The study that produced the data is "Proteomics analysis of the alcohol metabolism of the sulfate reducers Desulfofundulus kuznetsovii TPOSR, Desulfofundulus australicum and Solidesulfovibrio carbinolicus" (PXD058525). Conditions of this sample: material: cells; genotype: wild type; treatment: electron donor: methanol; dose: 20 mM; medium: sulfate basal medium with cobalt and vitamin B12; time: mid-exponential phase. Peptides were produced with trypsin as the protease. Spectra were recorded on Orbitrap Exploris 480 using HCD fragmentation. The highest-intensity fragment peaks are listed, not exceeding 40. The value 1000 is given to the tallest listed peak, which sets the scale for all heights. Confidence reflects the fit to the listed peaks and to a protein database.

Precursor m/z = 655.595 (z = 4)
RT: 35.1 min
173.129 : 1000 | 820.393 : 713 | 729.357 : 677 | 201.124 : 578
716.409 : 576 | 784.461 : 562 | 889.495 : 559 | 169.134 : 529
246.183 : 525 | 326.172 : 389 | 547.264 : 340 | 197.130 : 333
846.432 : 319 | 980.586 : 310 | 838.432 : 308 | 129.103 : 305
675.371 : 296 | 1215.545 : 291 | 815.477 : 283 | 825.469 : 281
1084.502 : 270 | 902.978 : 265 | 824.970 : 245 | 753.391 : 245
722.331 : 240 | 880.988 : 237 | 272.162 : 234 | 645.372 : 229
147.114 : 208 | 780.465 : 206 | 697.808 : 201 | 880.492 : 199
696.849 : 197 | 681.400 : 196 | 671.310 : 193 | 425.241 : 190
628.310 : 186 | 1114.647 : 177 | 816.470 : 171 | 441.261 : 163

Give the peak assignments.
[(147.114, "y1+"), (246.183, "y2+"), (675.371, "y6+"), (838.432, "y7+"), (1084.502, "y9+"), (1215.545, "y10+"), (722.331, "y12++"), (820.393, "y14++"), (547.264, "y14+++"), (201.124, "b2+"), (272.162, "b3+"), (784.461, "b8+"), (441.261, "b9++"), (980.586, "b10+"), (129.103, "y1-H2O+"), (173.129, "a2+"), (169.134, "internal-PV-CO"), (197.130, "internal-PV"), (326.172, "internal-EPV"), (425.241, "internal-VPVE"), (671.310, "internal-PVEVMD")]

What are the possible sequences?
SLAALAKEPVPVEVMDMYGEKDVK
How sure: 0.99